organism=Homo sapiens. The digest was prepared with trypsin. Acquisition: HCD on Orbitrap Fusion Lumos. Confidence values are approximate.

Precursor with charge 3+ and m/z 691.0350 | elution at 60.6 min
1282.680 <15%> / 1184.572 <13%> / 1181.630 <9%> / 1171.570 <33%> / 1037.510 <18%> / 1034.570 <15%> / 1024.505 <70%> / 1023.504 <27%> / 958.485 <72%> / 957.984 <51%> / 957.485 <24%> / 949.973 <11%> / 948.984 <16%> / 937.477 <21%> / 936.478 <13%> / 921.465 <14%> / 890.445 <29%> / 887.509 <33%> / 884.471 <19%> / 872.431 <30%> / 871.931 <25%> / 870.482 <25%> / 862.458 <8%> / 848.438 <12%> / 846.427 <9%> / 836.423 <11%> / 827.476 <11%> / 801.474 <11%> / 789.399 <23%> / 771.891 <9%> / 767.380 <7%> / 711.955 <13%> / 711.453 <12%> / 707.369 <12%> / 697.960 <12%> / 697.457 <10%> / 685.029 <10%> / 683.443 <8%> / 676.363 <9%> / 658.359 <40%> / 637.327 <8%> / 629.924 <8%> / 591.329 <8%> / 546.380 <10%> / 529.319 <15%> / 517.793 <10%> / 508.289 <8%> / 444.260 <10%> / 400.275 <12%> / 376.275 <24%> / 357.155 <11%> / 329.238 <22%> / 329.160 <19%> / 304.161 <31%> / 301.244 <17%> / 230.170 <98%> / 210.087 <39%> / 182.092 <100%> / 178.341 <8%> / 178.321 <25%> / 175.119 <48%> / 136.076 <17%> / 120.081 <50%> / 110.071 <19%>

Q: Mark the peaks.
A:
F immonium: 120.081
y1: 175.119
whole tag: 230.170
a1: 301.244
y2: 304.161
b1: 329.238
b2: 400.275
y5^2: 444.260
y6^2: 517.793
b3: 529.319
y7^2: 591.329
b4: 658.359
prec-H2O^3: 685.029
y9^2: 707.369
y10^2: 771.891
b5: 789.399
y11^2: 836.423
y5-NH3: 870.482
y12^2: 871.931
b6-H2O: 872.431
b11^2: 884.471
y5: 887.509
b6: 890.445
b12^2: 948.984
y6: 1034.570
b7: 1037.510
y7: 1181.630
b8: 1184.572
y8: 1282.680

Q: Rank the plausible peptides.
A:
#1 (+229.16)-VAEEMTFFPK(+229.16)EER	firm

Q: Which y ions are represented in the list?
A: y1, y2, y5, y6, y7, y8, y9, y10, y11 and y12.